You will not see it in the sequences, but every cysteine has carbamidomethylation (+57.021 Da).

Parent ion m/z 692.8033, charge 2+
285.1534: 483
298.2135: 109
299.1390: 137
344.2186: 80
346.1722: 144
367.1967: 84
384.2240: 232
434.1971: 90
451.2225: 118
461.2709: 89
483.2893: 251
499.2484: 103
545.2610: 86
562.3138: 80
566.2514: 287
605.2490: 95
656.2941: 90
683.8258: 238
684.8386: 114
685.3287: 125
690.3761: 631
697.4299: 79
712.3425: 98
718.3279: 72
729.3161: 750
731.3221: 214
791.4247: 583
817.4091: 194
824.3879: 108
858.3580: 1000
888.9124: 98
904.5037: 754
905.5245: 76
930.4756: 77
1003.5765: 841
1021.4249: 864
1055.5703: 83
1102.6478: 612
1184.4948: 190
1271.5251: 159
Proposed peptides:
* LSYYEYDFER [0.99]
Chemical formula: C65H85N13O21
Calculated monoisotopic mass: 1383.5983 Da
Precursor error: -4.5 ppm
Share of listed intensity explained: 35%
Source protein: Tyrosine-protein kinase BTK (BTK, Q06187)
Protein's organism: Homo sapiens
Annotation: 346.1722 [b3-H2O], 434.1971 [y3-NH3], 451.2225 [y3], 566.2514 [y4], 656.2941 [b5], 729.3161 [y5], 858.3580 [y6], 1021.4249 [y7], 1184.4948 [y8], 1271.5251 [y9]

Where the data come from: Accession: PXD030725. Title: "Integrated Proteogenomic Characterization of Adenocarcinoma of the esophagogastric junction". Sample origin: Homo sapiens. Recorded for this sample: material: esophagogastric junction tissue. The proteins had been digested by trypsin. MS instrument: autoflex.